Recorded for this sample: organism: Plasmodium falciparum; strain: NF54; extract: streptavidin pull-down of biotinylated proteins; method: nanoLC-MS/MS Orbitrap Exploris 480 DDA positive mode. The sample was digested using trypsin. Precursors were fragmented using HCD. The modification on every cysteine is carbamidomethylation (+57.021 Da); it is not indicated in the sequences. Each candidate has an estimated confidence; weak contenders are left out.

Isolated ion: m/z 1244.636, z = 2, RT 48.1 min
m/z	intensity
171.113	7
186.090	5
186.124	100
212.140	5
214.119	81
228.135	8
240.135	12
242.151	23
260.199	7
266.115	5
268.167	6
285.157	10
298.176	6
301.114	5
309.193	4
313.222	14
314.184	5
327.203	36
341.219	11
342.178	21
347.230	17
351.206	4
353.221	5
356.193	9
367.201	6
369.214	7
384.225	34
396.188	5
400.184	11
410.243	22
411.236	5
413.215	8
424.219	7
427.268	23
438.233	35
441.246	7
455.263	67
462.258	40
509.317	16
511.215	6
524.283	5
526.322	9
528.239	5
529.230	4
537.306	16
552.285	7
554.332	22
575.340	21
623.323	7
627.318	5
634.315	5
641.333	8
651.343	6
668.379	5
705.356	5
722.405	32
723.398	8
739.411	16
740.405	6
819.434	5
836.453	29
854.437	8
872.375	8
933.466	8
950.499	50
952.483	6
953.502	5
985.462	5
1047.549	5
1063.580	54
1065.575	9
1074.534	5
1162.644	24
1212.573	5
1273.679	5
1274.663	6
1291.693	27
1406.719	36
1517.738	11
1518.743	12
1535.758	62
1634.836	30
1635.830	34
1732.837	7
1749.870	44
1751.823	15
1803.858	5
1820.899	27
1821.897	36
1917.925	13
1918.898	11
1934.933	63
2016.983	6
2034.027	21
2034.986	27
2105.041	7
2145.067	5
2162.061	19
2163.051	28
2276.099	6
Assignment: NVLGAVNADVEDEVLNNFIDSLK
How sure: confident
Theoretical neutral mass: 2487.2493 Da
Explained intensity: 81%
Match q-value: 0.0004
Order not fixed by the main ion series: N1-V2, L22-K23
Peak identities:
171.113  int. LG
186.124  a2
214.119  b2
228.135  int. LN
242.151  int. LGA
260.199  y2
285.157  int. AVN
301.114  int. NAD
309.193  b3-H2O
327.203  b3
341.219  int. VLGA
342.178  int. LNN
347.230  y3
356.193  int. AVNA
367.201  b4-NH3
384.225  b4
400.184  int. VNAD
427.268  a5
438.233  b5-NH3
441.246  int. VLNN
455.263  b5
462.258  y4
537.306  b6-NH3
554.332  b6
575.340  y5
651.343  b7-NH3
668.379  b7
722.405  y6
739.411  b8
819.434  y7-NH3
836.453  y7
854.437  b9
933.466  y8-NH3
950.499  y8
953.502  b10
1063.580  y9
1162.644  y10
1273.679  y11-H2O
1274.663  y11-NH3
1291.693  y11
1406.719  y12
1517.738  y13-H2O
1518.743  y13-NH3
1535.758  y13
1634.836  y14
1635.830  y14 iso1
1732.837  y15-NH3
1749.870  y15
1803.858  y16-NH3
1820.899  y16
1821.897  y16 iso1
1917.925  y17-NH3
1934.933  y17
2016.983  y18-NH3
2034.027  y18
2105.041  y19
2162.061  y20
2163.051  y20 iso1